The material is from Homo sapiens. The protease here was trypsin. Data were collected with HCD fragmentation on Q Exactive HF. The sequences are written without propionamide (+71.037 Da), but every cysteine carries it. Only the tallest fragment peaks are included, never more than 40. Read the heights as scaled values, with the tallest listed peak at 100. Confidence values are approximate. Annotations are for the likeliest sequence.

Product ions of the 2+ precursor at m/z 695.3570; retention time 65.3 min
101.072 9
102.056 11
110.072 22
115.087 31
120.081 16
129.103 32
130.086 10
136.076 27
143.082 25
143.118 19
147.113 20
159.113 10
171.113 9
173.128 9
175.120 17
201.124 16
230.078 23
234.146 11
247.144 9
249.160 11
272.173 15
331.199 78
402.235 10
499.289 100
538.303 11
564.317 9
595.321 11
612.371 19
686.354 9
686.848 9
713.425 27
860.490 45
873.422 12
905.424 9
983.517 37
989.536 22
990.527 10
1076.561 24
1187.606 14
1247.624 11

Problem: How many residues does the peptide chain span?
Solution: Number of residues: 14.

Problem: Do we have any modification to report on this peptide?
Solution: No, none to report.

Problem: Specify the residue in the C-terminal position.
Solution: K, lysine.

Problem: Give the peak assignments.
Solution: 147.113 -> y1+, 234.146 -> y2+, 331.199 -> y3+, 402.235 -> y4+, 499.289 -> y5+, 612.371 -> y6+, 713.425 -> y7+, 860.490 -> y8+, 989.536 -> y9+, 1076.561 -> y10+, 1247.624 -> y12+, 143.082 -> b2+, 129.103 -> y1-H2O+, 130.086 -> y1-NH3+, 873.422 -> b9-H2O+, 115.087 -> a2+, 686.354 -> p-H2O++, 686.848 -> p-NH3++, 102.056 -> imm. E, 120.081 -> imm. F

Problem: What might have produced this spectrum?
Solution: {"AAGNSEFTLPAPSK": 0.99}

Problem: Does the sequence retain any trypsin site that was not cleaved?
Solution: The peptide contains none.

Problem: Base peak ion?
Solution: The ion y5+ gives the peak at m/z 499.289; it corresponds to the last 5 residues (PAPSK), charge 1+.